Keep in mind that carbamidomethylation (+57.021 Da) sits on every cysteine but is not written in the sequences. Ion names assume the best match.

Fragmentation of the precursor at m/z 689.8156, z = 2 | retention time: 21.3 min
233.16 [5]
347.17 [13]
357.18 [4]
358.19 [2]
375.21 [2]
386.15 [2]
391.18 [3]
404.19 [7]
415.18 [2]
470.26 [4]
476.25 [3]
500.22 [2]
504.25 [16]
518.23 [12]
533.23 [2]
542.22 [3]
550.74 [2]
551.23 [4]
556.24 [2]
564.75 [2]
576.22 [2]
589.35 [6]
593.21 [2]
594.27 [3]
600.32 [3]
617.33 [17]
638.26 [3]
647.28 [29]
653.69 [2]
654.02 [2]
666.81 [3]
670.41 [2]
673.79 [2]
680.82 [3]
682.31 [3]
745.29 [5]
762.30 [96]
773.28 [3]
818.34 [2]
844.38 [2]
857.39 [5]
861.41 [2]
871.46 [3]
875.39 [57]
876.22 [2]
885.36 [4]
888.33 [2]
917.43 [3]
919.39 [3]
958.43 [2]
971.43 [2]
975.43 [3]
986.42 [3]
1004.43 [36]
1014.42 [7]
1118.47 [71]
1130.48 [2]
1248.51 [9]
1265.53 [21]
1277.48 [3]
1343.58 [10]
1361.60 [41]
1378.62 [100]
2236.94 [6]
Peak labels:
ion	m/z
y4	404.19
y5	518.23
y6	647.28
y7	762.30
y8	875.39
y9	1004.43
y10	1118.47
y11	1265.53
b3	375.21
b4	504.25
b5	617.33
b7	861.41
b8	975.43
y7-NH3	745.29
y8-H2O	857.39
y9-H2O	986.42
y10-H2O(2+)	550.74
y10-NH3(2+)	551.23
y11-NH3	1248.51
b7-NH3	844.38
b8-NH3	958.43
b10-NH3	1130.48
a2	233.16
a4	476.25
p-H2O(2+)	680.82
p	1378.62
Candidates:
1. LFNEIDENGN[Deamidated]GR	90%
Modifications: deamidation on N10; Calculated monoisotopic mass: 1377.6161 Da; Error: +0.4 ppm; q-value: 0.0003; Measured neutral mass: 1377.617 Da; Residues the ladder does not order: G9-R12

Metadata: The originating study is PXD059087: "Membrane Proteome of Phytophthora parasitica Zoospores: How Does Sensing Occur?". The sample originates from Phytophthora nicotianae. Recorded for this sample: material: zoospore cell body membrane fraction; time: zoospore stage; medium: V8 liquid medium, then 2% water agar for 7 days, zoospores released in water; extract: membrane-enriched (Mem-PER), SDS-PAGE gel band in-gel tryptic digest. enzyme=trypsin. Spectra from timsTOF Pro.